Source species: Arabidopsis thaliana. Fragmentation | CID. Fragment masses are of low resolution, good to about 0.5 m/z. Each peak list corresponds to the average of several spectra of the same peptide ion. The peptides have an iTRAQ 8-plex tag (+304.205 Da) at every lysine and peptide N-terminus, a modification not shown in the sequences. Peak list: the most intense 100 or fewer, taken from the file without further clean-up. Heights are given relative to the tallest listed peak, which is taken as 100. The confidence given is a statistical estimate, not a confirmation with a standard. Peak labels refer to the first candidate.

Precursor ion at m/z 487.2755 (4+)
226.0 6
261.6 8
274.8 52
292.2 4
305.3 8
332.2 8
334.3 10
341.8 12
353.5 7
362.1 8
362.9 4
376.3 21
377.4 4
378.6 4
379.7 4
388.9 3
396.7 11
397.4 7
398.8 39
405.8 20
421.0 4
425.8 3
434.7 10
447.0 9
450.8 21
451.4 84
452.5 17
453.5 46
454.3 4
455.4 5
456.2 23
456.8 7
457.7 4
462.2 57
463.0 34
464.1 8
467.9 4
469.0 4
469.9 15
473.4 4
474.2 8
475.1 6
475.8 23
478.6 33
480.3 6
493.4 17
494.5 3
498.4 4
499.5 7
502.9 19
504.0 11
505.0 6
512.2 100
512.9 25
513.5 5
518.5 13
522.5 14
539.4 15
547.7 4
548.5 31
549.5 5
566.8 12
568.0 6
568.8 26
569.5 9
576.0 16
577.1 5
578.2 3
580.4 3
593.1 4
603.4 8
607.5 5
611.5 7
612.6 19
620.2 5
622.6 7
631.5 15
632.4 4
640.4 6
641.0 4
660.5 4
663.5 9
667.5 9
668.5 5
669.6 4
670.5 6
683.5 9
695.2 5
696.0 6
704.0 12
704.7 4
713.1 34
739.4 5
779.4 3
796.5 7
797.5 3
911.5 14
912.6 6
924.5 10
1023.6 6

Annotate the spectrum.
451.4 = y1 +K; 522.5 = y2 +A; 405.8 = y5 2+ +SNS; 462.2 = y6 2+ +L; 576.0 = y8 2+ +QV; 376.3 = b1 +A; 539.4 = b2 +Y; 667.5 = b3 +Q; 796.5 = b4 +E; 398.8 = b4 2+; 924.5 = b5 +Q; 1023.6 = b6 +V; 568.8 = b7 2+ +L; 612.6 = b8 2+ +S; 713.1 = b10 2+ +NS; 631.5 = y9-H2O 2+; 603.4 = b8-H2O 2+; 512.2 = y7 2+ or b6 2+; 377.4 = b1 iso1; 452.5 = y1 iso1; 668.5 = b3 iso1; 797.5 = b4 iso1

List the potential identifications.
AYQEQVLSNSAK (confidence 0.99)

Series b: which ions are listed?
b1, b2, b3, b4, b5, b6, b7, b8 and b10.

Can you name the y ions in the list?
y1, y2, y5, y6 and y8.

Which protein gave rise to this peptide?
Serine hydroxymethyltransferase 1, mitochondrial (SHM1, Q9SZJ5), residues 354 to 365.

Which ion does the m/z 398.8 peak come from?
The ion b4 2+ gives the peak at m/z 398.8; it corresponds to the first 4 residues (AYQE), charge 2+.